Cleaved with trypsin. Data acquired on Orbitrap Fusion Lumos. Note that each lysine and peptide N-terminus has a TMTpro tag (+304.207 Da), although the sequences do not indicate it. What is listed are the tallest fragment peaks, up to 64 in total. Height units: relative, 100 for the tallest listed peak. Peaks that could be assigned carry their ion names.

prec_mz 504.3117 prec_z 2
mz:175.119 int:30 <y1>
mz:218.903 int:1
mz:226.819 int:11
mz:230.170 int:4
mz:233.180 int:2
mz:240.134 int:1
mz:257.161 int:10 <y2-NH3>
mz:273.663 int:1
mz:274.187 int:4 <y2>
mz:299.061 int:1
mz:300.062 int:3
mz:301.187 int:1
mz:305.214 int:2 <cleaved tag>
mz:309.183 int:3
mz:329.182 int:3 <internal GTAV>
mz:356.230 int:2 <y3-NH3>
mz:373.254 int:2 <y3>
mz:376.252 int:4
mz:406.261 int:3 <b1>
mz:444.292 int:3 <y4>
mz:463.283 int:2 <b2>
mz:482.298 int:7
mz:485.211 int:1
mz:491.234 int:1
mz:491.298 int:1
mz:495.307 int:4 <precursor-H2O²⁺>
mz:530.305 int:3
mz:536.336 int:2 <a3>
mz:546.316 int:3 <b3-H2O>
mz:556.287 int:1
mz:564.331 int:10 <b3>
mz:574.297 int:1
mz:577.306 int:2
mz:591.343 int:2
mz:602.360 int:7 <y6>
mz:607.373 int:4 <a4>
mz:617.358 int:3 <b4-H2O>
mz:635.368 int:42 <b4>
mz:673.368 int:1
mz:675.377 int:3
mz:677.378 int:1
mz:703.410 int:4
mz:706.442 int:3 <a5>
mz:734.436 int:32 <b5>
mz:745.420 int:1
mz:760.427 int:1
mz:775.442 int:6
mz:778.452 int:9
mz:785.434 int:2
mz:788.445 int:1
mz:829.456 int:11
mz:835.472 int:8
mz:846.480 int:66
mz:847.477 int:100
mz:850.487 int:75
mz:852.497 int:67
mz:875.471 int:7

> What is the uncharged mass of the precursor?
Taking the proton mass 1.00728 off the m/z and then multiplying by 2 gives 1006.609 Da.

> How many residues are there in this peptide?
7 residues in total.

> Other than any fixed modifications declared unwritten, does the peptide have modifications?
No, none.

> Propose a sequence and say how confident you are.
TGTAVVR, probability 99%

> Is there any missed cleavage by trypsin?
None.

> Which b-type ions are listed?
b1, b2, b3, b4 and b5.

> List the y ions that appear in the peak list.
y1, y2, y3, y4 and y6.